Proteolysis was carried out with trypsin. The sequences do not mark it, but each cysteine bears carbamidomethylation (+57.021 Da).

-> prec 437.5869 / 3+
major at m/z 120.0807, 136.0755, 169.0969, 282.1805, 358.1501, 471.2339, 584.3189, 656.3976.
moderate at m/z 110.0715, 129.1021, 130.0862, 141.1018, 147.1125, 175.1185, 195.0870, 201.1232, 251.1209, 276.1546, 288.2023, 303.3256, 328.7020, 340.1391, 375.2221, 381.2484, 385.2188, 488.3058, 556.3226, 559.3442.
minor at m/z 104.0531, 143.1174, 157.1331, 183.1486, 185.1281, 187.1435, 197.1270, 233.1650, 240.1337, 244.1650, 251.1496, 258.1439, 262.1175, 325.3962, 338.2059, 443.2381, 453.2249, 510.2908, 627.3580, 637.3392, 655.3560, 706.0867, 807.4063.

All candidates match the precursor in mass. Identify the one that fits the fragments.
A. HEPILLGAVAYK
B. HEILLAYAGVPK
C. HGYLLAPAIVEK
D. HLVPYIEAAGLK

Chosen: C (HGYLLAPAIVEK). Matched b and y ions per candidate: 1 for A, 2 for B, 12 for C and 2 for D.

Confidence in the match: 0.99
Labelled peaks: 110.0715 imm H, 129.1021 y1-H2O, 130.0862 y1-NH3, 136.0755 imm Y, 141.1018 internal AP-CO, 147.1125 y1, 157.1331 internal LA-CO, 169.0969 internal AP, 185.1281 internal LA, 195.0870 b2, 240.1337 internal APA, 258.1439 y2-H2O, 276.1546 y2, 282.1805 internal LAP, 328.7020 y6^2, 340.1391 b3-H2O, 358.1501 b3, 375.2221 y3, 381.2484 internal PAIV, 443.2381 a4, 453.2249 b4-H2O, 471.2339 b4, 488.3058 y4, 510.2908 internal PAIVE, 556.3226 a5, 559.3442 y5, 584.3189 b5, 627.3580 a6, 637.3392 b6-H2O, 655.3560 b6, 656.3976 y6